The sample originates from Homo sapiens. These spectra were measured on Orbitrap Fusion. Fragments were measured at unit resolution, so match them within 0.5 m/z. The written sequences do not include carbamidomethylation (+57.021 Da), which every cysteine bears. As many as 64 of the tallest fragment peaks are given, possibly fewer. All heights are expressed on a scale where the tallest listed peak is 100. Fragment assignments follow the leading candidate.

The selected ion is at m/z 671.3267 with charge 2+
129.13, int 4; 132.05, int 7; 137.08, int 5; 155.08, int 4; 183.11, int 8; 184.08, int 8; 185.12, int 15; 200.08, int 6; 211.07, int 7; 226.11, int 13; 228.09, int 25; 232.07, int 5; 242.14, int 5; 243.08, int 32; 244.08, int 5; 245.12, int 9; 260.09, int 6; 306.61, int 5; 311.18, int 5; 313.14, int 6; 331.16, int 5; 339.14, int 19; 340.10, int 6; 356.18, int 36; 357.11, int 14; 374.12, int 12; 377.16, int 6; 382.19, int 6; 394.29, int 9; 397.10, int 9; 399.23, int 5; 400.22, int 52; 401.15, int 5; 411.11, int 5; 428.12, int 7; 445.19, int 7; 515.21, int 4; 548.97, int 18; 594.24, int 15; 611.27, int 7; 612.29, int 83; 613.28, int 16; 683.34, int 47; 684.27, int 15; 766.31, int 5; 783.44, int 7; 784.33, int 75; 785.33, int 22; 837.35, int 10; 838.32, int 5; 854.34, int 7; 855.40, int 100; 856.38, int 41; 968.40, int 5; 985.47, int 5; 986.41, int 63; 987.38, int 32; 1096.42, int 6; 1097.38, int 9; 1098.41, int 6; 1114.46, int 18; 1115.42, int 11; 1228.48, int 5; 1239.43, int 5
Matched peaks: y1 +R(+10) (185.12), y2 +Q (313.14), y3 +S (400.22), y4 +D (515.21), y5 +P (612.29), y6 +A (683.34), y7 +T (784.33), y8 +A (855.40), y8 2+ (428.12), y9 +M (986.41), y10 +Q (1114.46), y11 +N (1228.48), b2 +IN (228.09), b3 +Q (356.18), y3-H2O (382.19), y5-H2O (594.24), y7-H2O (766.31), y8-H2O (837.35), y9-H2O (968.40), y10-H2O (1096.42), y10-NH3 (1097.38), y10-H2O 2+ (548.97), b2-NH3 (211.07), b3-NH3 (339.14), a2 (200.08), y3 isotope (401.15), y5 isotope (613.28), y6 isotope (684.27), y7 isotope (785.33), y8 isotope (856.38), y9 isotope (987.38), y10-NH3 isotope (1098.41), y10 isotope (1115.42)
Match: INQMATAPDSQR(+10)
Probability correct: 0.99
Modified residues: a heavy SILAC label on R12
Explained intensity: 77%
Bond coverage: 11 of 11
Source protein: Structural maintenance of chromosomes protein 3 (SMC3, Q9UQE7)
Position in protein: 144-155
Organism: Homo sapiens
Residues the ladder does not order: none